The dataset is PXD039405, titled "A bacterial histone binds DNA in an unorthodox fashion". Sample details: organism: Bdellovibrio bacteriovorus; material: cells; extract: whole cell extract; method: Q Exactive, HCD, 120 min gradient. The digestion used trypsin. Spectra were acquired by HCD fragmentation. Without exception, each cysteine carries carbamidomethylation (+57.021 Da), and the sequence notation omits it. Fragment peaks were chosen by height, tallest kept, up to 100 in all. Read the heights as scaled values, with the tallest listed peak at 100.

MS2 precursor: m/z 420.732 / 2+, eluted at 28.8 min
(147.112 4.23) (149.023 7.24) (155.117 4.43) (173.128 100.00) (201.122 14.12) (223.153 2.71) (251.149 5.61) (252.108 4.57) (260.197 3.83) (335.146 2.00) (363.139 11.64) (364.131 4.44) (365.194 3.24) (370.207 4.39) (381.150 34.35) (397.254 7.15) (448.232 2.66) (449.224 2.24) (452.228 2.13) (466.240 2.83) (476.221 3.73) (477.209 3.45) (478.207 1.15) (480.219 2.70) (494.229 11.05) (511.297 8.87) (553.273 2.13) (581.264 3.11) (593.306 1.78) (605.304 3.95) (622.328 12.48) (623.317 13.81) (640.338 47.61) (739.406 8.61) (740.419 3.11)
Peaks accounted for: y1 = 147.11, y2 = 260.20, y3 = 397.25, y4 = 511.30, y5 = 640.34, y6 = 739.41, y6^2+ = 370.21, b2 = 201.12, b5 = 581.26, y5-H2O = 622.33, y5-NH3 = 623.32, a2 = 173.13, a5 = 553.27, int. HI-CO = 223.15, int. HI = 251.15, int. NH = 252.11, int. ENH-H2O = 363.14, int. NHI = 365.19, int. ENH = 381.15, int. VENH = 480.22
Peptide candidates:
#1 TVENHIK - near certain, 99%
Modifications: none
Explained intensity: 84%
From protein: Carboxyl-terminal protease (ctpA, Q6MRC0)
Organism: Bdellovibrio bacteriovorus
Observed mass: 839.449 Da